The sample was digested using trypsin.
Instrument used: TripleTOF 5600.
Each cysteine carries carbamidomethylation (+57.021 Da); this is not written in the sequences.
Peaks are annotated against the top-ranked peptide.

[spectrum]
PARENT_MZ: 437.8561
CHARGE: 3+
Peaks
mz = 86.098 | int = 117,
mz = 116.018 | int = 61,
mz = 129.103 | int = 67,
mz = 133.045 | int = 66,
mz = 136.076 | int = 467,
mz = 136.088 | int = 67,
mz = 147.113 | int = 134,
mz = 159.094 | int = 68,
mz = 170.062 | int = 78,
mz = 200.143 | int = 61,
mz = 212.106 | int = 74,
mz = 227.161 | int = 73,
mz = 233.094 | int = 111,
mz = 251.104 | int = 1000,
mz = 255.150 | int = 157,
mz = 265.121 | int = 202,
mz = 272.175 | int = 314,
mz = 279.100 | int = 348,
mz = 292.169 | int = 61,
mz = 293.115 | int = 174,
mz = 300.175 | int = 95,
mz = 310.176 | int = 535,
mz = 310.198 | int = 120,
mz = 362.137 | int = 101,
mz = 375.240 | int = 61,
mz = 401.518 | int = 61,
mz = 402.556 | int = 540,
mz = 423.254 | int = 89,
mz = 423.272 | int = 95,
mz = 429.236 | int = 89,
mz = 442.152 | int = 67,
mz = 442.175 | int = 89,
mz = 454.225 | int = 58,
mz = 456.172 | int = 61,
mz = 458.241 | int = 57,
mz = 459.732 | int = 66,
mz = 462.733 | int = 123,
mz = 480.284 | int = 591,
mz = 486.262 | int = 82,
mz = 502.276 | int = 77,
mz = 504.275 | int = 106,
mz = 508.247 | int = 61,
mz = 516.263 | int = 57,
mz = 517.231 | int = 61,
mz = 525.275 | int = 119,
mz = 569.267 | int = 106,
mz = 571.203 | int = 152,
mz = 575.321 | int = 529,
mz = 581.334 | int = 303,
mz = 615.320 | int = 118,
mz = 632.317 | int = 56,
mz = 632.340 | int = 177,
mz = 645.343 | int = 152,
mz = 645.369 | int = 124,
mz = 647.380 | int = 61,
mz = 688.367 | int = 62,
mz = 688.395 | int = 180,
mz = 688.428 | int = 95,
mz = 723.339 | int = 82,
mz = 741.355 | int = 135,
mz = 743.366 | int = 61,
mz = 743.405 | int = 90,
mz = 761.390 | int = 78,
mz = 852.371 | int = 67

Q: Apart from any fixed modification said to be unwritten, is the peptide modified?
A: None.

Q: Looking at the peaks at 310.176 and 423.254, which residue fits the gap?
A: The distance between the peaks is 113.078, which fits the residue mass of leucine or isoleucine (L/I), 113.084.

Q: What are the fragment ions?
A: L/I immonium 86.098, y1-H2O 129.103, Y immonium 136.076, y1 147.113, a2 251.104, b2 279.100, YE internal 293.115, y2 310.176, y3 423.254, YYE internal 456.172, y4 480.284, y8++ 517.231, b4 571.203, y5 581.334, y6-H2O 723.339, y6 741.355

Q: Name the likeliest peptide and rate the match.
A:
* DYYECTGIYK (0.99)